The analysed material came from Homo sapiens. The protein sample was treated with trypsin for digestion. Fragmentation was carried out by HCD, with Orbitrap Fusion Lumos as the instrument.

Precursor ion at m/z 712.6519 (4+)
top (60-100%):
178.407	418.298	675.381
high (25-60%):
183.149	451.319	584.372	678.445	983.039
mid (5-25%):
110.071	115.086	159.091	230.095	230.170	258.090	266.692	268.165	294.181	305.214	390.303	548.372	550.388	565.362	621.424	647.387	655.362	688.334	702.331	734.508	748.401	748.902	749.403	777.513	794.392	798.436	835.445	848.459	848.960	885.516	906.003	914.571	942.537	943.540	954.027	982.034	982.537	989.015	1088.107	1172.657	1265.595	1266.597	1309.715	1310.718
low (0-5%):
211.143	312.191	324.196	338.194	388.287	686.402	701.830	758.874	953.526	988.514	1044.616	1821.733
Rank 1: (+304.21)-LPC(+57.02)PLGPLTVWHEEHVLNK(+304.21)
Est. probability: 99%
Monoisotopic mass: 2846.5762 Da; Error: +0.8 ppm; Intensity explained: 57%; Bonds covered: 13 of 18; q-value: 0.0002; From protein: Disks large-associated protein 5 (DLGAP5, Q15398); Location: 379-397; Species: Homo sapiens; Precursor neutral mass: 2846.578 Da
Peak assignments: 451.319 -> y1 | 565.362 -> y2 | 678.445 -> y3 | 777.513 -> y4 | 914.571 -> y5 | 1172.657 -> y7 | 1309.715 -> y8 | 655.362 -> y8^2 | 748.401 -> y9^2 | 848.459 -> y11^2 | 953.526 -> y13^2 | 982.034 -> y14^2 | 418.298 -> b1 | 675.381 -> b3 | 885.516 -> b5 | 942.537 -> b6 | 390.303 -> a1 | 647.387 -> a3 | 183.149 -> internal-PL-28 | 211.143 -> internal-PL | 230.095 -> internal-PC(+57.02)-28 | 258.090 -> internal-PC(+57.02) | 268.165 -> internal-PLG | 294.181 -> internal-PLT-18 | 312.191 -> internal-PLT | 110.071 -> Imm-H | 159.091 -> Imm-W | 305.214 -> whole tag | 748.902 -> y9^2 M+1 | 749.403 -> y9^2 M+2 | 943.540 -> b6 M+1 | 1310.718 -> y8 M+1
Likely co-fragmented peptide: (+304.21)-SLTNDWEDHLAVK(+304.21), 3+, precursor 712.72. Ions: 550.388 -> y2 | 621.424 -> y3 | 734.508 -> y4 | 835.445 -> b5 | 1265.595 -> b8